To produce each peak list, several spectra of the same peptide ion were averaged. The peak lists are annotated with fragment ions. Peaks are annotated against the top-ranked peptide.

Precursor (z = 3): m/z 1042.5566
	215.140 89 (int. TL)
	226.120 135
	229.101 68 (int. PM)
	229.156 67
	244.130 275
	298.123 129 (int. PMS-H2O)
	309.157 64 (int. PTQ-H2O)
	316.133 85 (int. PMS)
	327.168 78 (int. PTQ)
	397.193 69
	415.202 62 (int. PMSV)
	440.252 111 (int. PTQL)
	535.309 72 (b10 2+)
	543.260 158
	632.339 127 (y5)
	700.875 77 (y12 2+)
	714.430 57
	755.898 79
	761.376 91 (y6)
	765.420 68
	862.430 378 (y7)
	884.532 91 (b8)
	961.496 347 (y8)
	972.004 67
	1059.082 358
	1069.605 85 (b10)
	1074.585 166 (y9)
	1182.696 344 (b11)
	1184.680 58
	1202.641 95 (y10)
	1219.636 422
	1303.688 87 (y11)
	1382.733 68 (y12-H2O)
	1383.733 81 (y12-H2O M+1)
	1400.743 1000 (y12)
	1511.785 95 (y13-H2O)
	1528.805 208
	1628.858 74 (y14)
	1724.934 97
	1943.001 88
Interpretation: VDIKPFAIQGLPMSVQ(deam)PTQLVTETLNER
Certainty: good, 85%
Alternatives: none
Calculated monoisotopic mass: 3124.6478 Da; Explained intensity: 64%; Species: Escherichia coli; Stretches of unproven order: V1-I8, Q9-G10, P12-S14, V15-Q16, T24-R28

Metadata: Sample: Escherichia coli. Tandem mass spectra were obtained by HCD.